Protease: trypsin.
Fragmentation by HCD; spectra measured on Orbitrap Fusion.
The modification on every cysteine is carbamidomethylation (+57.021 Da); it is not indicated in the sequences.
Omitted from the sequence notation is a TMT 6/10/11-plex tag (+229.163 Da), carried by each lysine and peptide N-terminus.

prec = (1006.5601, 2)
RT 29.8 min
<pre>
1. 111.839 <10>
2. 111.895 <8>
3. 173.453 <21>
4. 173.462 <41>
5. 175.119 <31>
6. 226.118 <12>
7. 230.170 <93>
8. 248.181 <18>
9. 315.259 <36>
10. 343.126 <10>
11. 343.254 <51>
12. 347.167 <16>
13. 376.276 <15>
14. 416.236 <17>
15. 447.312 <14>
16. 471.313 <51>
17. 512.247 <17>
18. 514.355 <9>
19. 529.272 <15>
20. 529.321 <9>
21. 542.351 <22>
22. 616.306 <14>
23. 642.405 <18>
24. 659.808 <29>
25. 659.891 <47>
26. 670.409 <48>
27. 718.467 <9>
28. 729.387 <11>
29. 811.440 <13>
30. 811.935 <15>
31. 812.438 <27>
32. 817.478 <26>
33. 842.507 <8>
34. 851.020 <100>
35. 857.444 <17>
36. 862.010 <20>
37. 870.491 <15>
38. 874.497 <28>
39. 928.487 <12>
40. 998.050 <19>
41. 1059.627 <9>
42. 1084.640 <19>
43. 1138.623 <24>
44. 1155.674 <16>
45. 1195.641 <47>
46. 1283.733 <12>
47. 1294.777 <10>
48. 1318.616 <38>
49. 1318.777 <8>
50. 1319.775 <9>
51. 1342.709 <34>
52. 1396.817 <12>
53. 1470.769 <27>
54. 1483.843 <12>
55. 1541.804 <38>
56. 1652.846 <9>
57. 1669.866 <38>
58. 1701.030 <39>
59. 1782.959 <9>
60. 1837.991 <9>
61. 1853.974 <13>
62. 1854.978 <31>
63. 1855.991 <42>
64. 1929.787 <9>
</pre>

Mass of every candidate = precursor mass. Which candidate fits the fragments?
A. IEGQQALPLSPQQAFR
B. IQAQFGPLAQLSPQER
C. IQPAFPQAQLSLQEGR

Candidate B. A count of matched b and y ions gives 5 for A, 24 for B and 6 for C.

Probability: 99%
Fragment matches:
* 175.119 = y1
* 226.118 = internal-PQ
* 230.170 = cleaved tag
* 315.259 = a1
* 343.254 = b1
* 471.313 = b2
* 512.247 = y4-NH3
* 514.355 = a3
* 529.272 = y4
* 542.351 = b3
* 616.306 = y5
* 670.409 = b4
* 729.387 = y6
* 817.478 = b5
* 857.444 = y7
* 874.497 = b6
* 928.487 = y8
* 998.050 = prec-NH3 2+
* 1084.640 = b8
* 1138.623 = y10
* 1155.674 = b9
* 1195.641 = y11
* 1283.733 = b10
* 1342.709 = y12
* 1396.817 = b11
* 1470.769 = y13
* 1483.843 = b12
* 1541.804 = y14
* 1652.846 = y15-NH3
* 1669.866 = y15
* 1837.991 = b15